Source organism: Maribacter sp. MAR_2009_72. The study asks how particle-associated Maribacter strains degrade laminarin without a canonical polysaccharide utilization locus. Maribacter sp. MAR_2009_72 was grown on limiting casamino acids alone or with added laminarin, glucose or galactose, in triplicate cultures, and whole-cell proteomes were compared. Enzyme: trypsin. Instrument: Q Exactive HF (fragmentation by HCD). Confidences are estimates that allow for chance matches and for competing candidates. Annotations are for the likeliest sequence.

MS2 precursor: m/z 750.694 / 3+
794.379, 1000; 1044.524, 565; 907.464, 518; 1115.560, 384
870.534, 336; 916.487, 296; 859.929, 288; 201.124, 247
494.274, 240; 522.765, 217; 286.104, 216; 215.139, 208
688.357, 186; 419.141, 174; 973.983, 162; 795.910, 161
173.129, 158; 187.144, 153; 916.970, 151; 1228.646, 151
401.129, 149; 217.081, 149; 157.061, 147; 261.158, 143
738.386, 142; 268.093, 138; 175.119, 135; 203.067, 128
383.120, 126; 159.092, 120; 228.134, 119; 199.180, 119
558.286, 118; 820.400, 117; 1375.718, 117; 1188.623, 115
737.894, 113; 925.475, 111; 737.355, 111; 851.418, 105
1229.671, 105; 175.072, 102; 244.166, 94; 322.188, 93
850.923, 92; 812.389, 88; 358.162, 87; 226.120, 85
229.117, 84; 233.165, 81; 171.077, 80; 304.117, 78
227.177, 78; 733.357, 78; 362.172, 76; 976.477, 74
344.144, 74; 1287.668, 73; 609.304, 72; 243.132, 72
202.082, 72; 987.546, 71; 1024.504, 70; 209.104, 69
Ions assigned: 175.07 (a(2)), 175.12 (y(1)), 201.12 (DL-CO internal), 203.07 (b(2)), 209.10 (AH internal), 215.14 (LE-CO internal), 217.08 (TD internal), 228.13 (IGG internal), 229.12 (DL internal), 233.17 (FL-CO internal), 243.13 (LE internal), 261.16 (FL internal), 286.10 (b(3)-H2O), 304.12 (b(3)), 322.19 (LAH internal), 344.14 (EDV internal), 358.16 (DLE internal), 362.17 (DVF internal), 401.13 (b(4)-H2O), 419.14 (b(4)), 494.27 (y(4)), 522.77 (y(10)++), 558.29 (y(11)++), 609.30 (y(5)), 688.36 (y(13)++), 737.36 (y(7)), 737.89 (y(14)++), 794.38 (y(8)), 812.39 (b(16)-H2O++), 850.92 (y(16)-H2O++), 851.42 (y(16)-NH3++), 859.93 (y(16)++), 907.46 (y(9)), 973.98 (y(18)++), 1024.50 (y(19)++), 1044.52 (y(10)), 1115.56 (y(11)), 1228.65 (y(12)), 1375.72 (y(13))
Sequence: N(deam)STDLEDVFLAHIGGADTFAR (0.95)
Elemental formula: C98H148N26O35
Matched intensity: 69%